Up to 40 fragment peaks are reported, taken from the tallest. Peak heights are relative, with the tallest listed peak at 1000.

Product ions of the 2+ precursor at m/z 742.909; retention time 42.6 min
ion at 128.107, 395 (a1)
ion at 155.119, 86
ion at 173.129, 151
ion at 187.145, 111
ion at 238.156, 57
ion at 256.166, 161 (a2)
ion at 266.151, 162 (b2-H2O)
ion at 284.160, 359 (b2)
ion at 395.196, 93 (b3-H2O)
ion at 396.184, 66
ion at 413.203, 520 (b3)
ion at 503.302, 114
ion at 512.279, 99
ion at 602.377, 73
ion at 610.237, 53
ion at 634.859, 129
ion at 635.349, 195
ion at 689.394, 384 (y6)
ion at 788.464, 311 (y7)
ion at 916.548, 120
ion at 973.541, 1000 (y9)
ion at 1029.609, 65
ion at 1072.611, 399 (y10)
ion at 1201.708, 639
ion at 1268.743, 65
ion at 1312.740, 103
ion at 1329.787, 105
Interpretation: [Acetyl]-LQEVGQVSVSLQR
How sure: secure
Chemical formula: C63H109N19O22
Theoretical neutral mass: 1483.7995 Da
Bond coverage: 5 of 12
Taxon: Homo sapiens

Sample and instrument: The sample under study is from Homo sapiens. Enzymatic digestion was performed using trypsin. Fragmentation: HCD.